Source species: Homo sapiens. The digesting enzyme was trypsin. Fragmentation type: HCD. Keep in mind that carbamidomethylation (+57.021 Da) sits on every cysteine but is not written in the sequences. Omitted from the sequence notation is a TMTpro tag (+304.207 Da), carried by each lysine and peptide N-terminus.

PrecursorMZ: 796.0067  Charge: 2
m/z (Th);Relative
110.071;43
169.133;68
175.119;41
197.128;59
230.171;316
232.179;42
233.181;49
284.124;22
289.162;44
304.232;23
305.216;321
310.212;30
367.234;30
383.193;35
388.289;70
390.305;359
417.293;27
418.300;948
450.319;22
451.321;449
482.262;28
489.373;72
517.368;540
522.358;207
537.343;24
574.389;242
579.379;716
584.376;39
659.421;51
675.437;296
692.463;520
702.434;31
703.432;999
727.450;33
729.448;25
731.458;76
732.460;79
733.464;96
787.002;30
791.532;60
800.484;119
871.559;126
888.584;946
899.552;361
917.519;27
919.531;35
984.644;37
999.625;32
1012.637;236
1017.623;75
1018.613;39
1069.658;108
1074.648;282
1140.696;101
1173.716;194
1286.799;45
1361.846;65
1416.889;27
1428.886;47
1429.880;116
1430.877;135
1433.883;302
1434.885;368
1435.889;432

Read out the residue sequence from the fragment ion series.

Charge 2+ and m/z 796.0067 put the neutral mass of the precursor at 1589.999 Da.

y series, reading in from the C-terminus, initial value water plus a proton (19.018):
y1 451.321: +432.303 = K(+304.21)
y2 522.358: +71.037 = A
y3 579.379: +57.021 = G
y4 692.463: +113.084 = L/I
y5 791.532: +99.069 = V
y6 888.584: +97.052 = P
y7 1017.623: +129.039 = E
y8 1074.648: +57.025 = G
y9 1173.716: +99.068 = V
From the final y ion to the full peptide (MH+): 417.29 = L/I with the terminal +304.21

Reading the b ions from the N-terminus, with a proton (1.007) as the start:
b1 418.300: +417.293 = L/I with the terminal +304.21
b2 517.368: +99.068 = V
b3 574.389: +57.021 = G
b4 703.432: +129.043 = E
b5 800.484: +97.052 = P
b6 899.552: +99.068 = V
b7 1012.637: +113.085 = L/I
b8 1069.658: +57.021 = G
b9 1140.696: +71.038 = A
Remainder from the last b ion to MH+ minus water: 432.30 = K(+304.21)

We match the spectrum to LVGEPVLGAK, calculated mass 1590.000 Da. The masses do not tell L from I, so that choice is not read from the ladders.

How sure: confident
Marked peaks: 451.321 y1 | 522.358 y2 | 579.379 y3 | 692.463 y4 | 791.532 y5 | 888.584 y6 | 1017.623 y7 | 1074.648 y8 | 1173.716 y9 | 418.300 b1 | 517.368 b2 | 574.389 b3 | 703.432 b4 | 800.484 b5 | 899.552 b6 | 1012.637 b7 | 1069.658 b8 | 1140.696 b9 | 675.437 y4-NH3 | 871.559 y6-NH3 | 999.625 y7-H2O | 390.305 a1 | 489.373 a2 | 984.644 a7 | 787.002 p-H2O++ | 169.133 internal PV-CO | 197.128 internal PV | 284.124 internal GEP | 310.212 internal PVL | 367.234 internal PVLG | 383.193 internal VGEP | 305.216 whole tag